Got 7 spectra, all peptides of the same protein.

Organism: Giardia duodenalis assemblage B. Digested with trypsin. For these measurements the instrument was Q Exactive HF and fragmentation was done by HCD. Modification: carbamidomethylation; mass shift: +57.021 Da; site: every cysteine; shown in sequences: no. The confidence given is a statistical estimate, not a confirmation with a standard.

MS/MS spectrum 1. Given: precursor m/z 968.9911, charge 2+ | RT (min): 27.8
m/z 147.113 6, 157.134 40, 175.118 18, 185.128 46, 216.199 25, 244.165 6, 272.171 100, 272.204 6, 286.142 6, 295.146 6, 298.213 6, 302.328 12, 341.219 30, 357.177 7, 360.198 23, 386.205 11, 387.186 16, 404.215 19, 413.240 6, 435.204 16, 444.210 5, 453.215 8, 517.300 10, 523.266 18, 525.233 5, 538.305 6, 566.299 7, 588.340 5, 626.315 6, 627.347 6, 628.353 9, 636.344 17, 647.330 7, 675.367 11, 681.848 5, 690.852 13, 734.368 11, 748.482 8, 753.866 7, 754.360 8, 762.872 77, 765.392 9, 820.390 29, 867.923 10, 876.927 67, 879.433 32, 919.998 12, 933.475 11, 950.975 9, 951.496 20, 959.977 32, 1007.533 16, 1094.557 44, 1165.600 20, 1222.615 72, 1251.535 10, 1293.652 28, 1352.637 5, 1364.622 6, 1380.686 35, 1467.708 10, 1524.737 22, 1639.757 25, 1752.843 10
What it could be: {"AILDGSSAGASKNELYGGAR": "secure"}
Labelled peaks: y16^2 at 762.872; y12 at 1222.615; y18^2 at 876.927; b2 at 185.128; y10 at 1094.557; a2 at 157.134; y14 at 1380.686; parent-H2O^2 at 959.977; y8 at 879.433; y17^2 at 820.390; y13 at 1293.652; y17 at 1639.757; y4 at 360.198; y16 at 1524.737; y11 at 1165.600; y5 at 523.266; y1 at 175.118; y6 at 636.344; y9 at 1007.533; y14^2 at 690.852; y19^2 at 933.475; y15^2 at 734.368; y18-H2O^2 at 867.923; y15 at 1467.708; y18 at 1752.843; y7 at 765.392; b9-H2O at 754.360; y13^2 at 647.330; internal-NEL at 357.177; y16-H2O^2 at 753.866; b4 at 413.240; b3 at 298.213; internal-LDG at 286.142; b7-H2O at 626.315; y14-H2O^2 at 681.848

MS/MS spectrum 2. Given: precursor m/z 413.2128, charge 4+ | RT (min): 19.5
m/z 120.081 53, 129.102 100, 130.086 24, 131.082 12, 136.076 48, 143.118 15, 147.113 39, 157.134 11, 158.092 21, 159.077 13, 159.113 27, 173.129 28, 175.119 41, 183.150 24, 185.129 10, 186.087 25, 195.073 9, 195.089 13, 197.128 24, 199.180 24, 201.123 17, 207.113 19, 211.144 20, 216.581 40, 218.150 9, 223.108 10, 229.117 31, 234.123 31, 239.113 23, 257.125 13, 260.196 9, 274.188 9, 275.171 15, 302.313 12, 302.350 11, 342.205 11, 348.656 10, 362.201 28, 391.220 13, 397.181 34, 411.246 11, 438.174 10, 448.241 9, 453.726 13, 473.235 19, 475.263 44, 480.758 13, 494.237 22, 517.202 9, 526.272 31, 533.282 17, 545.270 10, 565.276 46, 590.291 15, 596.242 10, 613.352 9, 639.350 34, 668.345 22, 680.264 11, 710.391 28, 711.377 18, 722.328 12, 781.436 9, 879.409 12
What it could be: {"THDYYKPLAAQSGAK": "secure"}
Labelled peaks: y1-H2O at 129.102; imm. Y at 136.076; y1 at 147.113; y4 at 362.201; y1-NH3 at 130.086; b2 at 239.113; y5-NH3 at 473.235; y2-NH3 at 201.123; y3 at 275.171; b5 at 680.264; b9^2 at 545.270; b4 at 517.202; y2 at 218.150

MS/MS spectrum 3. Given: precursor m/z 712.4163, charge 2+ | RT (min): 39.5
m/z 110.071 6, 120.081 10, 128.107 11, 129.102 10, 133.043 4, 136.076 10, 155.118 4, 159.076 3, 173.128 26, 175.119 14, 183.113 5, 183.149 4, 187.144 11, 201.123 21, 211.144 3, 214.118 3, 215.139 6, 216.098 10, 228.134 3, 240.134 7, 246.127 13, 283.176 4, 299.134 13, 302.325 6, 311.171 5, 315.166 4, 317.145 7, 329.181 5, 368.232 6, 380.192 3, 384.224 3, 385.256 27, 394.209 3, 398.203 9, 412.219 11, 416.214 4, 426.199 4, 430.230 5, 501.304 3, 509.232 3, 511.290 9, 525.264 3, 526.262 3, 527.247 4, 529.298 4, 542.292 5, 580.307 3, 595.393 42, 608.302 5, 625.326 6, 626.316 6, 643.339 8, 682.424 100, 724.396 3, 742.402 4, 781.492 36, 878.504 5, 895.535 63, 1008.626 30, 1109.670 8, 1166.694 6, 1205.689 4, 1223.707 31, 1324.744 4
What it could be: {"VTGGTLNVSPLPIR": "secure"}
Labelled peaks: y6 at 682.424; y8 at 895.535; y5 at 595.393; y7 at 781.492; y12 at 1223.707; y9 at 1008.626; y3 at 385.256; a2 at 173.128; b2 at 201.123; y1 at 175.119; internal-TL-CO at 187.144; internal-TGG at 216.098; b5-H2O at 398.203; b6-H2O at 511.290; y10 at 1109.670; b7 at 643.339; internal-TGGT at 317.145; b3-H2O at 240.134; internal-TL at 215.139; y11 at 1166.694; b7-H2O at 625.326; b7-NH3 at 626.316; y3-NH3 at 368.232; b2-H2O at 183.113; internal-TLN-H2O at 311.171; internal-TLN at 329.181; y8-NH3 at 878.504; internal-PL-CO at 183.149; b6 at 529.298; b8 at 742.402; y12-H2O at 1205.689; b4 at 315.166; b5 at 416.214; a6 at 501.304; internal-TG at 159.076; internal-NV at 214.118; b8-H2O at 724.396; internal-LN at 228.134; internal-PL at 211.144

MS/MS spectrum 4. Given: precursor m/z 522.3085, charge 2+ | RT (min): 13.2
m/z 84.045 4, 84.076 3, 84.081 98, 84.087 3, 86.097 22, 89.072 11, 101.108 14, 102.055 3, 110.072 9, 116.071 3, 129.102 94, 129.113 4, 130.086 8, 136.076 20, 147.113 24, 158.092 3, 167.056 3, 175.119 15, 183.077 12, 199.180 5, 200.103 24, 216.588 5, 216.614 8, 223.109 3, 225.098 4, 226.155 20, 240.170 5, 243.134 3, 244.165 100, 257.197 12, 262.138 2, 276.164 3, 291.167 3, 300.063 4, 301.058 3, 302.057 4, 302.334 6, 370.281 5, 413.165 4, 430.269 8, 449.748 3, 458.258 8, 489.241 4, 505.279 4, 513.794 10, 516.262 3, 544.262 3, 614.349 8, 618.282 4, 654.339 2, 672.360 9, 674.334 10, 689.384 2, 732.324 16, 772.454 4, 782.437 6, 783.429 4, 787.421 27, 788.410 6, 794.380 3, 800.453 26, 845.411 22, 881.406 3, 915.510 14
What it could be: {"KKIEDSVPK": "secure"}
Labelled peaks: y2 at 244.165; imm. K-NH3 at 84.081; y1-H2O at 129.102; y7 at 787.421; b7 at 800.453; y1 at 147.113; imm. L/I at 86.097; y2-H2O at 226.155; a1 at 101.108; y8 at 915.510; b2 at 257.197; y6 at 674.334; parent-NH3^2 at 513.794; y1-NH3 at 130.086; y4 at 430.269; y8^2 at 458.258; b5 at 614.349; b7-H2O at 782.437; b3 at 370.281; b2-NH3 at 240.170; b7-NH3 at 783.429; imm. E-H2O at 84.045; a7 at 772.454; imm. E at 102.055; y8-NH3^2 at 449.748

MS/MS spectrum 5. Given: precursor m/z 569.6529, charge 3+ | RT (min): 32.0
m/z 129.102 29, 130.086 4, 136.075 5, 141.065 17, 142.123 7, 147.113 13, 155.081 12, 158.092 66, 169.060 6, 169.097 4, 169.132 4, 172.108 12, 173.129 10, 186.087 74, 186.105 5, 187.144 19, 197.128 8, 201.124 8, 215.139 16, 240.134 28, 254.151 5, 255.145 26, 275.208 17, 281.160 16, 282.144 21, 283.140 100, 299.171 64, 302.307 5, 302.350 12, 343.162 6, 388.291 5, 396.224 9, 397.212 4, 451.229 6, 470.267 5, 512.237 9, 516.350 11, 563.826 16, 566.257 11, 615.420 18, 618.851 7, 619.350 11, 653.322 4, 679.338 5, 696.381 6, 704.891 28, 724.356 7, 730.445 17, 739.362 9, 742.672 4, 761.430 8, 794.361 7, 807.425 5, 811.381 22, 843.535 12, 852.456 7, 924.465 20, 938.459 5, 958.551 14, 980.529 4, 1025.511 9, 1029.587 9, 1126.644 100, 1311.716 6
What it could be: {"NALPGQPADIDVQIKK": "secure"}
Labelled peaks: y10 at 1126.644; internal-PGQ at 283.140; b2 at 186.087; a2 at 158.092; b3 at 299.171; y1-H2O at 129.102; y13^2 at 704.891; b3-NH3 at 282.144; y5 at 615.420; y2 at 275.208; y6 at 730.445; b3-H2O at 281.160; y10^2 at 563.826; y8 at 958.551; y1 at 147.113; internal-PG at 155.081; y7 at 843.535; internal-PGQPAD at 566.257; y4 at 516.350; internal-PADID at 512.237; y9 at 1029.587; b4 at 396.224; y14^2 at 761.430; y11-H2O^2 at 618.851; y12 at 1311.716; y13-NH3^2 at 696.381; b2-NH3 at 169.060; internal-DVQ at 343.162; internal-PGQPA at 451.229; y13^3 at 470.267; y3 at 388.291; y1-NH3 at 130.086; internal-PA at 169.097

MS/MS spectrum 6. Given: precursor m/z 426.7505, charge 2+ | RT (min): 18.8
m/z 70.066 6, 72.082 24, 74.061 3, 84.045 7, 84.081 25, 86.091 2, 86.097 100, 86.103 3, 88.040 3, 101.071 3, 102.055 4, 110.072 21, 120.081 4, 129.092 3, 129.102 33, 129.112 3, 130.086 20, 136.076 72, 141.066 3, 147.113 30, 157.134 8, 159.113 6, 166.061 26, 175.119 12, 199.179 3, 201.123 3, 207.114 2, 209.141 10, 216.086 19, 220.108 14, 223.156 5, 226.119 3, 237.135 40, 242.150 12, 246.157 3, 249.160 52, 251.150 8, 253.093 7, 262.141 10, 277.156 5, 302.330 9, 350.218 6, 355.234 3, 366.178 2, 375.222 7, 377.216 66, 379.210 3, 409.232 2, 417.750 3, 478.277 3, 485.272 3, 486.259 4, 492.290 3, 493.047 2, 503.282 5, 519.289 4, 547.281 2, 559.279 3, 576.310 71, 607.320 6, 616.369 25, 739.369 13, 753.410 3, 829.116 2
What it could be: {"VHLQLDK": "secure"}
Labelled peaks: imm. L/I at 86.097; y6^2 at 377.216; b2 at 237.135; y1-H2O at 129.102; y1 at 147.113; y5 at 616.369; imm. K-NH3 at 84.081; imm. V at 72.082; imm. H at 110.072; y1-NH3 at 130.086; internal-LQ at 242.150; y2 at 262.141; a2 at 209.141; internal-HL at 251.150; y3 at 375.222; imm. Q-NH3 at 84.045; b3 at 350.218; y4 at 503.282; internal-HL-CO at 223.156; y4-NH3 at 486.259; internal-LQL at 355.234; internal-HLQL at 492.290; y4-H2O at 485.272; imm. Q at 101.071; imm. D at 88.040; internal-HLQ at 379.210; b4 at 478.277

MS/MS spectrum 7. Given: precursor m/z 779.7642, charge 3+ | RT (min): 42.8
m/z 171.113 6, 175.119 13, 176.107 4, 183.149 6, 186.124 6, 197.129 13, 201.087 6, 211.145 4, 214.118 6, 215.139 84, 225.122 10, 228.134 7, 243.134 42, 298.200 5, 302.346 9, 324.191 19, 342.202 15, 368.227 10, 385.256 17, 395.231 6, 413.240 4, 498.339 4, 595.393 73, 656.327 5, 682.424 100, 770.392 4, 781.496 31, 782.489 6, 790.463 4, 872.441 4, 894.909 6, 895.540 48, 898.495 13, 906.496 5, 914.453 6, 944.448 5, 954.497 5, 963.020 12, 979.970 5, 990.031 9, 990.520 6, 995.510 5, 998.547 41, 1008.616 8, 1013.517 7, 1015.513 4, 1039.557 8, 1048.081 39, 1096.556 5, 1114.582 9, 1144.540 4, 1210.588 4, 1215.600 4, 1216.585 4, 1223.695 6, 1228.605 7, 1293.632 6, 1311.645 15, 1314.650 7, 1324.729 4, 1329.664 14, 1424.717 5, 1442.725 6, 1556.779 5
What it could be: {"EIVAETDRVTGGTLNVSPLPIR": "secure"}
Labelled peaks: y6 at 682.424; a2 at 215.139; y5 at 595.393; y8 at 895.540; b2 at 243.134; y19^2 at 998.547; y20^2 at 1048.081; y7 at 781.496; b3-H2O at 324.191; y3 at 385.256; b3 at 342.202; b13-H2O at 1311.645; b13 at 1329.664; y1 at 175.119; y17^2 at 898.495; y18^2 at 963.020; y3-NH3 at 368.227; b2-H2O at 225.122; y19-NH3^2 at 990.031; b10 at 1114.582; y9 at 1008.616; y20-NH3^2 at 1039.557; b9 at 1013.517; b12 at 1228.605; internal-LN at 228.134; y12 at 1223.695; b8 at 914.453; internal-AE at 201.087; internal-PL-CO at 183.149; b14 at 1442.725; internal-NV-CO at 186.124; b4-H2O at 395.231; internal-NV at 214.118; internal-VA at 171.113; b10-H2O at 1096.556; b14-H2O at 1424.717; y5^2 at 298.200; b15 at 1556.779; y18-NH3^2 at 954.497; b13-H2O^2 at 656.327; b9-H2O at 995.510; y4 at 498.339; b12-H2O at 1210.588; b15-NH3^2 at 770.392; b4 at 413.240; y15^2 at 790.463; internal-PL at 211.145

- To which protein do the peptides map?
  Dynamin GTPase (QR46_4229, A0A132NNZ5).

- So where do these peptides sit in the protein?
  EIVAETDRVTGGTLNVSPLPIR (117-138), VTGGTLNVSPLPIR (125-138), NALPGQPADIDVQIKK (160-175), THDYYKPLAAQSGAK (280-294), VHLQLDK (319-325), AILDGSSAGASKNELYGGAR (360-379), KKIEDSVPK (657-665).

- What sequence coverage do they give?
  Of the 740 residues in the protein, the peptides cover 89, or 12%.